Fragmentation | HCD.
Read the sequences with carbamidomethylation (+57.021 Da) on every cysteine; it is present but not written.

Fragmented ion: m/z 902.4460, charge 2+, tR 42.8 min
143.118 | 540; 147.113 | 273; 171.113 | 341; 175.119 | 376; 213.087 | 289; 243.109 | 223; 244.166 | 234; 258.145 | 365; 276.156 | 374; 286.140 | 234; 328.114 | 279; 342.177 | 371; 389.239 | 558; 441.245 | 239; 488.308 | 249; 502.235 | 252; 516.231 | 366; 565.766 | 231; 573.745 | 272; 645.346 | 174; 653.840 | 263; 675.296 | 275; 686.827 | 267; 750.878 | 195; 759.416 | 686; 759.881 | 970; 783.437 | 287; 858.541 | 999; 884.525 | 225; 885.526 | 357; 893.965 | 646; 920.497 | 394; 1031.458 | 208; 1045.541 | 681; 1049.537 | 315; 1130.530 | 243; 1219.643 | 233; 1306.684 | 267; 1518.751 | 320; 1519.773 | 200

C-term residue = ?
Lysine, symbol K.

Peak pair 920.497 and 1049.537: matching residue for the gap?
The peaks are 129.040 apart, matching glutamate (E) with residue mass 129.043.

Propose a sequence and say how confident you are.
AVDPDSGLEHSAHVLEK
How sure: very strong, 99%

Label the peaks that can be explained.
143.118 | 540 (a2); 147.113 | 273 (y1); 171.113 | 341 (b2); 175.119 | 376 (unknown); 213.087 | 289 (int DP); 243.109 | 223 (unknown); 244.166 | 234 (unknown); 258.145 | 365 (a3); 276.156 | 374 (y2); 286.140 | 234 (b3); 328.114 | 279 (int DPD); 342.177 | 371 (unknown); 389.239 | 558 (y3); 441.245 | 239 (unknown); 488.308 | 249 (y4); 502.235 | 252 (unknown); 516.231 | 366 (unknown); 565.766 | 231 (unknown); 573.745 | 272 (unknown); 645.346 | 174 (unknown); 653.840 | 263 (y12^2); 675.296 | 275 (unknown); 686.827 | 267 (unknown); 750.878 | 195 (y14-H2O^2); 759.416 | 686 (unknown); 759.881 | 970 (y14^2); 783.437 | 287 (y7); 858.541 | 999 (unknown); 884.525 | 225 (unknown); 885.526 | 357 (unknown); 893.965 | 646 (unknown); 920.497 | 394 (y8); 1031.458 | 208 (unknown); 1045.541 | 681 (unknown); 1049.537 | 315 (y9); 1130.530 | 243 (unknown); 1219.643 | 233 (y11); 1306.684 | 267 (y12); 1518.751 | 320 (y14); 1519.773 | 200 (unknown)